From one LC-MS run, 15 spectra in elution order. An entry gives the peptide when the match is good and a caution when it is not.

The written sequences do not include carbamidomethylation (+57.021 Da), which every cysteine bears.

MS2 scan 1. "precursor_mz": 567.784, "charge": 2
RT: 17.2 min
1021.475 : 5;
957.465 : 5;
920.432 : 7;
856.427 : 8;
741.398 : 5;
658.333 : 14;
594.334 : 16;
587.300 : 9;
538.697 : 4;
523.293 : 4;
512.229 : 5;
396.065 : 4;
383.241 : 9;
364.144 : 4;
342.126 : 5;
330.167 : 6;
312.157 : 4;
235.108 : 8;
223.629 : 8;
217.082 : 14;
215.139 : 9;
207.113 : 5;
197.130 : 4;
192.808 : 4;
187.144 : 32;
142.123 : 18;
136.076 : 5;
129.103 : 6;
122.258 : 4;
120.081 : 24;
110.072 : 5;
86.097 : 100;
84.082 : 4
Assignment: ITDFAGM[Oxidation]HVK
Estimated confidence: confident
Formula: C50H79N13O15S
Explained intensity: 77%
Bonds covered: 6 of 9
Protein: Isoleucine--tRNA ligase, cytoplasmic (SMACR_07812, A0A8S8ZH26)
What each peak is:
immonium K-NH3 84.08
immonium L/I 86.10
immonium H 110.07
immonium F 120.08
y1-H2O 129.10
a2 187.14
b2-H2O 197.13
b2 215.14
internal TD 217.08
b3-H2O 312.16
b3 330.17
internal GM[Oxidation]H 342.13
y3 383.24
y5 587.30
y6-CH4SO 594.33
y6 658.33
y8-CH4SO 856.43
y8 920.43
y9 1021.48

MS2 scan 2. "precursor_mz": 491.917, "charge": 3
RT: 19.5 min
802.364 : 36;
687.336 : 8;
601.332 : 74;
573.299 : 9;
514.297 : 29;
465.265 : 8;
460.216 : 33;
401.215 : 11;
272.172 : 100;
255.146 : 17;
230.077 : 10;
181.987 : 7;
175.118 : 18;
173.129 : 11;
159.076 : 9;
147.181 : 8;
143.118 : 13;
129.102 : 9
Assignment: SRDTLNDASLEPR
Estimated confidence: confident
Formula: C59H100N20O24
Explained intensity: 86%
Bonds covered: 9 of 12
Protein: DEAD/DEAH box helicase (SMACR_01134, A0A8S8ZM46)
What each peak is:
internal AS 159.08
y1 175.12
internal ND 230.08
y2-NH3 255.15
y2 272.17
y3 401.22
b4 460.22
y4 514.30
b5 573.30
y5 601.33
b6 687.34
b7 802.36

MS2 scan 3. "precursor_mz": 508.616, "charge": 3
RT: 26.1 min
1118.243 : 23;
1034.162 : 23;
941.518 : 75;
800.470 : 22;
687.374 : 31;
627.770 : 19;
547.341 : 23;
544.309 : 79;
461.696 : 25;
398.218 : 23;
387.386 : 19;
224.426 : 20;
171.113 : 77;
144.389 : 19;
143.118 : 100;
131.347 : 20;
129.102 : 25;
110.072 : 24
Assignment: VAAQNVLFHPNVSK
Estimated confidence: possible
What each peak is:
immonium H 110.07
y1-H2O 129.10
a2 143.12
b2 171.11
internal LFH 398.22
y5 544.31
y8 941.52

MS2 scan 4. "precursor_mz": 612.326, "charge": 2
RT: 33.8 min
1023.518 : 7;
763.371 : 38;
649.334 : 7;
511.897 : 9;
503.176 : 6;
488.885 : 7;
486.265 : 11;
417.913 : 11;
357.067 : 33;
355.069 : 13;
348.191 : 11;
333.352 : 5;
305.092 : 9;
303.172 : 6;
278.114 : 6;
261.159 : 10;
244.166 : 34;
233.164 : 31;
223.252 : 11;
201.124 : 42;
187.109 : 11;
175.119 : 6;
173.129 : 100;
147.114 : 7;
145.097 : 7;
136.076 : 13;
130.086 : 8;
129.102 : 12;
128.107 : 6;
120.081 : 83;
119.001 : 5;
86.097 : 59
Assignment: SIFINYGGQPK
Estimated confidence: confident
Formula: C57H86N14O16
Explained intensity: 77%
Bonds covered: 7 of 10
Protein: Non-repetitive nucleoporin (SMACR_01145, A0A8S8ZP08)
What each peak is:
immonium L/I 86.10
immonium F 120.08
y1-H2O 129.10
y1-NH3 130.09
immonium Y 136.08
y1 147.11
a2 173.13
b2 201.12
internal IF-CO 233.16
y2 244.17
internal IF 261.16
internal NY 278.11
b3 348.19
y5 486.27
y6 649.33
y7 763.37
y9 1023.52

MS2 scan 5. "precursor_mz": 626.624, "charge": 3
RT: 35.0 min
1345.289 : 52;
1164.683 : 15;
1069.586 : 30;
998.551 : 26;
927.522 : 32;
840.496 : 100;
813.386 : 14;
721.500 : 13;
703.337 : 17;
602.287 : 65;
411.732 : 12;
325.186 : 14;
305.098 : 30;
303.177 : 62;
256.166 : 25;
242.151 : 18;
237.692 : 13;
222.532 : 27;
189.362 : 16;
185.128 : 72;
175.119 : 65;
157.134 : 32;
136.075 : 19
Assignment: GALM[Oxidation]SVDDELQTPSDQR
Estimated confidence: probable
Formula: C75H124N22O32S
Explained intensity: 33%
Bonds covered: 5 of 16
Protein: Pyrimidine-specific carbamoyl phosphate synthase-aspartate carbamoyl transferase (SMACR_00930, A0A8S8ZWV7)
What each peak is:
y1 175.12
b3 242.15
y2 303.18
b4-CH4SO 325.19
y5 602.29
y6 703.34
y7-H2O 813.39

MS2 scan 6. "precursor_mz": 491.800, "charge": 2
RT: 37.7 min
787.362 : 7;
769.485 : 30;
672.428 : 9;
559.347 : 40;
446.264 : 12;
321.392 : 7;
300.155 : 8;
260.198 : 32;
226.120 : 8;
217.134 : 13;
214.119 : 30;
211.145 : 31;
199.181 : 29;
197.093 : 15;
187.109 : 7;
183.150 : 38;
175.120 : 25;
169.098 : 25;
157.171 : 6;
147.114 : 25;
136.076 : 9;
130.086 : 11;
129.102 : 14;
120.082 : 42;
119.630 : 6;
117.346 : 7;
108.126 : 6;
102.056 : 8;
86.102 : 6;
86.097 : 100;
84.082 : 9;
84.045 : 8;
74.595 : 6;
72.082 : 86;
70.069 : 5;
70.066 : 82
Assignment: VNPILGELK
Estimated confidence: confident
Formula: C45H79N11O13
Explained intensity: 73%
Bonds covered: 6 of 8
Protein: Dynein heavy chain, cytoplasmic (SMACR_00761, A0A8S9A2I0)
What each peak is:
immonium P 70.07
immonium V 72.08
immonium E-H2O 84.05
immonium K-NH3 84.08
immonium L/I 86.10
immonium E 102.06
y1-H2O 129.10
y1-NH3 130.09
y1 147.11
internal PI-CO 183.15
b2-NH3 197.09
internal PI 211.15
b2 214.12
y2 260.20
internal LGE 300.16
y4 446.26
y5 559.35
y6 672.43
y7 769.49

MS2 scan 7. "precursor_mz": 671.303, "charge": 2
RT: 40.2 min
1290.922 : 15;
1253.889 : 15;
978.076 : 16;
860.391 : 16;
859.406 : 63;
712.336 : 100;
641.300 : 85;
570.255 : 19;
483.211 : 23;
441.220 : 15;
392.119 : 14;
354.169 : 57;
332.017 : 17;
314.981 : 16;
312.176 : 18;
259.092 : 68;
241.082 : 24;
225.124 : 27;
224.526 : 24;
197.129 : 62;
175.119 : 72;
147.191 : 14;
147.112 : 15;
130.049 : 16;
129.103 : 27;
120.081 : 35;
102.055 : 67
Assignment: [Gln->pyro-Glu]-QLEEFAAEEHR
Estimated confidence: probable
Formula: C58H84N16O21
Explained intensity: 78%
Bonds covered: 9 of 10
Protein: Structural maintenance of chromosomes protein (SMACR_01999, A0A8S8ZS30)
What each peak is:
immonium E 102.06
immonium F 120.08
y1 175.12
a2 197.13
b2 225.12
internal EE-H2O 241.08
internal EE 259.09
y2 312.18
b3 354.17
y3 441.22
b4 483.21
y4 570.26
y5 641.30
y6 712.34
y7 859.41

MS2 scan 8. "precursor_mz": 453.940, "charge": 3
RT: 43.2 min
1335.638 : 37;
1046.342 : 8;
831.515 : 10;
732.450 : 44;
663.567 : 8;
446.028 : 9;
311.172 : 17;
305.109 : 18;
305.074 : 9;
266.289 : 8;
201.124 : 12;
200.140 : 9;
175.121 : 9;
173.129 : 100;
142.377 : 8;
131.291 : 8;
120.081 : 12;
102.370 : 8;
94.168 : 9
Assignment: SLNLTVPPHILR
Estimated confidence: probable
Formula: C62H106N18O16
Explained intensity: 51%
Bonds covered: 4 of 11
Protein: Ribosome assembly protein 1 (SMACR_00094, A0A8S8ZSA5)
What each peak is:
a2 173.13
y1 175.12
b2 201.12
y6 732.45
y7 831.52

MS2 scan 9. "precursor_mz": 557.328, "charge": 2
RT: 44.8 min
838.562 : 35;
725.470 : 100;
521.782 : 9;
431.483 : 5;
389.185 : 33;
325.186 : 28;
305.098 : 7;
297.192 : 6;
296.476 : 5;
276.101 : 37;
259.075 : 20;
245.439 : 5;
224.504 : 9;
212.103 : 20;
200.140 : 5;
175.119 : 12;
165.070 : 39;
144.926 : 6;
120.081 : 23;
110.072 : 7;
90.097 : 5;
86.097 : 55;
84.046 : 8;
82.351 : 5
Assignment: M[Oxidation]QLPLNIIR
Estimated confidence: probable
Formula: C49H88N14O13S
Explained intensity: 72%
Bonds covered: 3 of 8
Protein: DNA-directed RNA polymerase subunit (SMACR_05005, A0A8S9A4X7)
What each peak is:
immonium Q-NH3 84.05
immonium L/I 86.10
y1 175.12
b2-CH4SO 212.10
b2-NH3 259.08
b2 276.10
b3-CH4SO 325.19
b3 389.19
y6 725.47
y7 838.56

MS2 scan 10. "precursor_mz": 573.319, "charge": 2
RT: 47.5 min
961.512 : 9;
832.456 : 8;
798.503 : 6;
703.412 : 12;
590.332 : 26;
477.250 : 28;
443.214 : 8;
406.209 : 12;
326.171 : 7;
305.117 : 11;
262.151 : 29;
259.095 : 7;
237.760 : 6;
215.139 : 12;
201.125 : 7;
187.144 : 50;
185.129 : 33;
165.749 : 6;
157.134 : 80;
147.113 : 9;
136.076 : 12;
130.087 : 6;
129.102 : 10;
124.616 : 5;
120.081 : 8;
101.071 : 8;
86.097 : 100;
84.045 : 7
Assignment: ALEEILACVK
Estimated confidence: confident
Formula: C50H88N12O16S
Explained intensity: 68%
Bonds covered: 7 of 9
Protein: E3 ubiquitin-protein ligase listerin (SMACR_04659, A0A8S8ZRZ2)
What each peak is:
immonium E-H2O 84.05
immonium L/I 86.10
y1-H2O 129.10
y1-NH3 130.09
y1 147.11
a2 157.13
b2 185.13
internal EE 259.10
y3 406.21
b4 443.21
y4 477.25
y5 590.33
y6 703.41
y7 832.46
y8 961.51

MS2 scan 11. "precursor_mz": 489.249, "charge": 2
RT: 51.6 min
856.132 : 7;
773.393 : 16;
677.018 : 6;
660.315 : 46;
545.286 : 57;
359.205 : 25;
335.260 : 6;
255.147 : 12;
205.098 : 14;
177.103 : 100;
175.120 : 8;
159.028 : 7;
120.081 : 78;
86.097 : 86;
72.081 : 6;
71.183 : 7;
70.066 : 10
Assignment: GFLDWSPR
Estimated confidence: confident
Formula: C46H64N12O12
Explained intensity: 92%
Bonds covered: 5 of 7
Protein: Ribosome assembly protein 1 (SMACR_00094, A0A8S8ZSA5)
What each peak is:
immonium P 70.07
immonium L/I 86.10
immonium F 120.08
y1 175.12
a2 177.10
b2 205.10
y2-NH3 255.15
y3 359.21
y4 545.29
y5 660.32
y6 773.39

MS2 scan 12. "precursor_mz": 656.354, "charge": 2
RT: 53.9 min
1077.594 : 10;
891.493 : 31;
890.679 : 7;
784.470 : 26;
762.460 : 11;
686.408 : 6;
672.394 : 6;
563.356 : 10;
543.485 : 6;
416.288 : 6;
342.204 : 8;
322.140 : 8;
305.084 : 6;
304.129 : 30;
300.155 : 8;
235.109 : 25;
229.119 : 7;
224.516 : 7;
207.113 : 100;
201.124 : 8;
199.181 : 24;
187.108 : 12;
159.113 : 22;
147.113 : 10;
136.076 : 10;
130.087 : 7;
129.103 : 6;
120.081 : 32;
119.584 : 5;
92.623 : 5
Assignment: SFSVEAQFLGVK
Estimated confidence: confident
Formula: C61H94N14O18
Explained intensity: 75%
Bonds covered: 7 of 11
Protein: Actin cytoskeleton-regulatory complex protein SLA1 (SMACR_00471, A0A8S9A407)
What each peak is:
immonium F 120.08
y1-H2O 129.10
y1-NH3 130.09
y1 147.11
internal SV-CO 159.11
internal SV 187.11
internal VE-CO 201.12
a2 207.11
internal VE 229.12
b2 235.11
internal VEA 300.16
b3-H2O 304.13
b3 322.14
y4 416.29
y5 563.36
y7 762.46
y8 891.49
y10 1077.59

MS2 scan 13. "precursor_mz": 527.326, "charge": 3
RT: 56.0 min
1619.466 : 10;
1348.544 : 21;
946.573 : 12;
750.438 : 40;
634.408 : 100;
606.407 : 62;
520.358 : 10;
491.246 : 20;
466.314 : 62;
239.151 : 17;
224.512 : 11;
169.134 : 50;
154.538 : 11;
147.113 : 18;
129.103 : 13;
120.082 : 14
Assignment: VRPLPAPVTEFLLK
Estimated confidence: probable
Formula: C76H126N18O18
Explained intensity: 74%
Bonds covered: 5 of 13
Protein: Ribosome assembly protein 1 (SMACR_00094, A0A8S8ZSA5)
What each peak is:
immonium F 120.08
y1-H2O 129.10
y1 147.11
b2-NH3 239.15
b4 466.31
y4 520.36
a6 606.41
b6 634.41
y6 750.44
y8 946.57

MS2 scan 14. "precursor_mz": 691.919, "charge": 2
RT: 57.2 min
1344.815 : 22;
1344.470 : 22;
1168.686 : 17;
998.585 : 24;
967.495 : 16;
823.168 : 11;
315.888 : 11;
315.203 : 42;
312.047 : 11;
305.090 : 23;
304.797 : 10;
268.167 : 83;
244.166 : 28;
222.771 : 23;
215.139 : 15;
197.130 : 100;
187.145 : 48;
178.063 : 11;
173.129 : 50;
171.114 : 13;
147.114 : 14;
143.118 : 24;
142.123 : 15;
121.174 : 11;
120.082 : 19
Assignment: LTAVSQLELLAPK
Estimated confidence: probable
Formula: C63H111N15O19
Explained intensity: 62%
Bonds covered: 5 of 12
Protein: Spo76 protein (SPO76, Q9UVY6)
What each peak is:
internal AV-CO 143.12
y1 147.11
internal AV 171.11
a2 187.15
b2-H2O 197.13
b2 215.14
y2 244.17
b3-H2O 268.17
y3 315.20
y9 998.59
y11 1168.69

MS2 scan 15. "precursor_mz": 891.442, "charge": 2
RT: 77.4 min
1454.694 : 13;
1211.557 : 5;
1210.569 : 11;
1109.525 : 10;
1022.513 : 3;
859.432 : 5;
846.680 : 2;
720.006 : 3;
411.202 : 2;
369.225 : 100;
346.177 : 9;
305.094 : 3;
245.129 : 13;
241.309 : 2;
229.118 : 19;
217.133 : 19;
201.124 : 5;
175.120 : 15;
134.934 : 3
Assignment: IDVPFTSYFDLDPPR
Estimated confidence: confident
Formula: C84H120N18O25
Explained intensity: 90%
Bonds covered: 7 of 14
Protein: RNA helicase (SMACR_04342, A0A8S9A3V3)
What each peak is:
y1 175.12
a2 201.12
internal PF-CO 217.13
b2 229.12
internal PF 245.13
internal PFT 346.18
y3 369.23
y7 859.43
y9 1109.53
y10 1210.57
y12 1454.69

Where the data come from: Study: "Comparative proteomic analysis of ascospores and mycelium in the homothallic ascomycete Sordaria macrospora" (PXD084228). Derived from Sordaria macrospora. The study compares the proteomes of wild-type Sordaria macrospora sexual spores (ascospores) and vegetative mycelium to understand spore stress resistance. Three biological replicates per stage were analysed by label-free quantitative LC-MS after gel fractionation of each sample. The sample: genotype: wild type; medium: SWG medium. The enzyme used for digestion was trypsin. The spectra come from Q Exactive HF, and fragmentation was by HCD.